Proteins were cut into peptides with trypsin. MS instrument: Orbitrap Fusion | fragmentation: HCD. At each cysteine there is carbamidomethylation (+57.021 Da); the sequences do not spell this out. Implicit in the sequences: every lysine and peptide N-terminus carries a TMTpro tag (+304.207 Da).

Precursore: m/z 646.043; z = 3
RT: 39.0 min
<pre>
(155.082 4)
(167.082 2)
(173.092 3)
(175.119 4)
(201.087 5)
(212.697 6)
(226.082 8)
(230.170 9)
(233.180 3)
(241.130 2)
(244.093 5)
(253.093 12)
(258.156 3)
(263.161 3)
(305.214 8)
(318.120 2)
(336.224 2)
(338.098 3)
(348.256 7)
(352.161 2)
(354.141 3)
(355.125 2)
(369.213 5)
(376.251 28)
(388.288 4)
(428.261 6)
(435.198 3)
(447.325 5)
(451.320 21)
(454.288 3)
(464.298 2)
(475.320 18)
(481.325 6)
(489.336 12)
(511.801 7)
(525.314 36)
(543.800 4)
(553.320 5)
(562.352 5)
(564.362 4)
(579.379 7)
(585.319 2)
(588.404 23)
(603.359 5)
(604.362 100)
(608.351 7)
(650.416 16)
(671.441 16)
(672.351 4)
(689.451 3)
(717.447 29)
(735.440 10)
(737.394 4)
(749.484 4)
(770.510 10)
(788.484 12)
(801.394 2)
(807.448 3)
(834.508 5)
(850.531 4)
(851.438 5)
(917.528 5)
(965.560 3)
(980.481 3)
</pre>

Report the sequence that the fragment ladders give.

Neutral precursor mass: 1935.107 Da, from m/z 646.043 at charge 3+.

The y series is read from the C-terminus and starts from water plus a proton (19.018):
y1 451.320: +432.302 = K(+304.21)
y2 579.379: +128.059 = Q
y3 650.416: +71.037 = A
y4 749.484: +99.068 = V
y5 850.531: +101.047 = T
y6 965.560: +115.029 = D
From the final y ion to the full peptide (MH+): 970.55 = a stretch of undetermined residues

Take a proton (1.007) as the start and read the b series from the N-terminus:
b1 376.251: +375.244 = A with the terminal +304.21
b2 475.320: +99.069 = V
b3 588.404: +113.084 = L/I
b4 735.440: +147.036 = M(+15.99)
b5 834.508: +99.068 = V

b 834.508 plus y 965.560 differs from the neutral mass plus two protons by 137.05 = H

We match the spectrum to AVLM[Oxidation]VHDTVAQK, calculated mass 1935.111 Da. The masses do not tell L from I, so that choice is not read from the ladders.

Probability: 99%
Peak annotations:
whole tag	305.214
a1	348.256
internal VHD	352.161
internal HDT	354.141
b1	376.251
a2	447.325
y1	451.320
b2	475.320
b7^2	543.800
y2-NH3	562.352
y2	579.379
b8-H2O^2	585.319
b3	588.404
y3	650.416
b4-CH4SO	671.441
b4	735.440
y4	749.484
b5-CH4SO	770.510
b5	834.508
y5	850.531
y6	965.560